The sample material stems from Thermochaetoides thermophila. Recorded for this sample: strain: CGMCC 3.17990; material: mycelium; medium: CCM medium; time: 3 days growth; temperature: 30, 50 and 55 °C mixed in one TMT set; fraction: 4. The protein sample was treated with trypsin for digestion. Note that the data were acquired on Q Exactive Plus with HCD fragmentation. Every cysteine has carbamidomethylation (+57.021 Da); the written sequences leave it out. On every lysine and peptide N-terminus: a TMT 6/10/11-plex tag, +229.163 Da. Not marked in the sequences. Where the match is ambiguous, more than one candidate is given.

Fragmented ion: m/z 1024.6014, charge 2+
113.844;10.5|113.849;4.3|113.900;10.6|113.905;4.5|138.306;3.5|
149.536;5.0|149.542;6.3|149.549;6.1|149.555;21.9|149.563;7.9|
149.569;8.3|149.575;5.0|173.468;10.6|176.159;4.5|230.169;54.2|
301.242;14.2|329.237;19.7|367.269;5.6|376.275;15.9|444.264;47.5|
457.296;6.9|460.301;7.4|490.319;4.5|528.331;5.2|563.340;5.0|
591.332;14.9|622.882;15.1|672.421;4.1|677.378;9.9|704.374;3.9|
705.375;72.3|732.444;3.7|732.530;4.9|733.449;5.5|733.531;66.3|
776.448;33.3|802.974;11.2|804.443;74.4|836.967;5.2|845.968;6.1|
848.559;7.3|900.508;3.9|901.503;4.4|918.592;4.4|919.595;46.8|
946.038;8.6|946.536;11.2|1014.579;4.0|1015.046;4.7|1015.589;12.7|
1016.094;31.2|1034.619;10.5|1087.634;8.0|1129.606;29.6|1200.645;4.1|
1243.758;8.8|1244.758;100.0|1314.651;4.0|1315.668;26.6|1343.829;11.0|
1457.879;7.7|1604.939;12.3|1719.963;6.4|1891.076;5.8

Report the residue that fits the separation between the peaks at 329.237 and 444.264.
The peaks are 115.027 apart, matching aspartate (D) with residue mass 115.027.

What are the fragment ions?
230.169	intact tag
301.242	a1
329.237	b1
376.275	y1
444.264	b2
563.340	a3
591.332	b3
622.882	y7^2
672.421	y8^2
677.378	a4
705.375	b4
733.531	y2
776.448	a5
802.974	y10^2
804.443	b5
836.967	b11^2
848.559	y3
901.503	b6
919.595	y4
1014.579	b7
1015.589	precursor-H2O^2
1016.094	precursor-NH3^2
1034.619	y5
1129.606	b8
1200.645	b9
1244.758	y7
1315.668	b10
1343.829	y8
1457.879	y9
1604.939	y10
1719.963	y11

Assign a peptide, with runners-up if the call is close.
VDFNVPLDADKK [0.99]

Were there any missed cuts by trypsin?
1 skipped, after K11.

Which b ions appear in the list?
b1, b2, b3, b4, b5, b6, b7, b8, b9, b10 and b11.

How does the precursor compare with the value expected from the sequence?
The calculated m/z comes out at 1024.6034, for an error of -1.9 ppm.

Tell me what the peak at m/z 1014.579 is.
m/z 1014.579 is identified as b7, representing the first 7 residues (VDFNVPL), charge 1+.